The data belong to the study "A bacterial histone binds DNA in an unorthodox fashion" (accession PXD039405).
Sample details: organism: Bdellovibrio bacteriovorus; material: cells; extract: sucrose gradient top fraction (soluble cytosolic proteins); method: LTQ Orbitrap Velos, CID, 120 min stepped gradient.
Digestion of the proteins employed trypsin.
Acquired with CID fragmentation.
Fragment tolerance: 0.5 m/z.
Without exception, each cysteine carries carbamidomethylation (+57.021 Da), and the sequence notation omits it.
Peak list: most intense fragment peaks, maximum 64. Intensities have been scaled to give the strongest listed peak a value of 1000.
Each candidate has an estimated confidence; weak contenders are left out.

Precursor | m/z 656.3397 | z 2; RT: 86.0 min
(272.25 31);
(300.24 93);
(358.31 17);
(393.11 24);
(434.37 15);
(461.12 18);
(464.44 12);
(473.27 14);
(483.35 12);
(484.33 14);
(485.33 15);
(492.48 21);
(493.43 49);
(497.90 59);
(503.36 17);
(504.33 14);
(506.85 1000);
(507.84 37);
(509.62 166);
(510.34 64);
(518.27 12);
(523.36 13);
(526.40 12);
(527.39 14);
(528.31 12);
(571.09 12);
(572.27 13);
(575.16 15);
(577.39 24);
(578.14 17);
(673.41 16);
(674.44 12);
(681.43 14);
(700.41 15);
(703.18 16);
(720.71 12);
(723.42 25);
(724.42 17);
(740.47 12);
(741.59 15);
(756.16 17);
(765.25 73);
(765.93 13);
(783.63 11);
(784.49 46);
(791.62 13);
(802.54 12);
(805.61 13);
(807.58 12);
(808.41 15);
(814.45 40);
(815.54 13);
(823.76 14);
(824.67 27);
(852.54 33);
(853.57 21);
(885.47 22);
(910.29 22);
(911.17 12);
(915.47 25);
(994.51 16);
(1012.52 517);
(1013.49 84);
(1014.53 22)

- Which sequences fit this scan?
  LWPTNNLDNPK - 95%

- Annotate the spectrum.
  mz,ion
814.45,y7
915.47,y8 +T
1012.52,y9 +P
506.85,y9++
300.24,b2 +LW
497.90,y9-H2O++
272.25,a2
815.54,y7 13C
1013.49,y9 13C

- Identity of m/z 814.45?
  m/z 814.45: y7, the last 7 residues (NNLDNPK), charge 1+.

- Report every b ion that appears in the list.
  b2.

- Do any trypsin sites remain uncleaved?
  No, none.